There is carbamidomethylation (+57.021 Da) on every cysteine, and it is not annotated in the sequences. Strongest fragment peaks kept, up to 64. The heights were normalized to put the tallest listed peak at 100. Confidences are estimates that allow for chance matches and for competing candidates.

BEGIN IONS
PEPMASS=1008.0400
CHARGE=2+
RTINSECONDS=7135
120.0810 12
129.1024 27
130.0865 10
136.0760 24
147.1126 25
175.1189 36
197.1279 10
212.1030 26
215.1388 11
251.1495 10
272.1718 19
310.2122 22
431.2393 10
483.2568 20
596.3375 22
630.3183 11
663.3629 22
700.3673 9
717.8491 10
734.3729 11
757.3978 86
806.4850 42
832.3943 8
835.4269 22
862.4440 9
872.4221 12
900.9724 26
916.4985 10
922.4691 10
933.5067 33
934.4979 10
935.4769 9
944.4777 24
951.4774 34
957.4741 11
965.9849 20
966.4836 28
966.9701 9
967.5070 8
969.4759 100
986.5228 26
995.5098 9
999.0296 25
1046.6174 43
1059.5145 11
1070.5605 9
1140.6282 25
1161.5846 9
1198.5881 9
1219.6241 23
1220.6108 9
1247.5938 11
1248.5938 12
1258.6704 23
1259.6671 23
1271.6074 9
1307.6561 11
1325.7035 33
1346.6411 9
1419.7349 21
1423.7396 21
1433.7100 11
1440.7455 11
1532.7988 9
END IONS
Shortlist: {"TPNGLILSHLPN(deam)GPTAHFK": 0.99}
Elemental formula: C92H143N25O26 | Monoisotopic mass: 2014.0636 Da | Error: +0.9 ppm | Matched intensity: 45% | Bonds covered: 10 of 18 | Protein match: Ribosome production factor 1 (RPF1, Q9H9Y2) | Location: 204-222 | Residues whose order the peaks leave open: T1-L5, L7-S8, P14-A16, H17-F18
Fragment ions: 969.4759 (y9), 757.3978 (y7), 951.4774 (y9-H2O), 933.5067 (b9), 129.1024 (y1-H2O), 212.1030 (PN internal), 147.1126 (y1), 999.0296 (precursor-H2O(2+)), 1259.6671 (b12 iso1), 1219.6241 (y11), 1258.6704 (b12), 596.3375 (b6), 1419.7349 (y13), 483.2568 (b5), 120.0810 (immonium F), 872.4221 (y8), 431.2393 (y3), 251.1495 (HL internal), 130.0865 (y1-NH3), 916.4985 (b9-NH3), 700.3673 (y6), 1532.7988 (y14)

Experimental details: Sample species: Homo sapiens. Sample details: run type: fraction series; strain: HEK293; material: cells; dose: 250 µg peptide; fraction: 06. Proteolysis was carried out with trypsin. Fragmentation was done with HCD.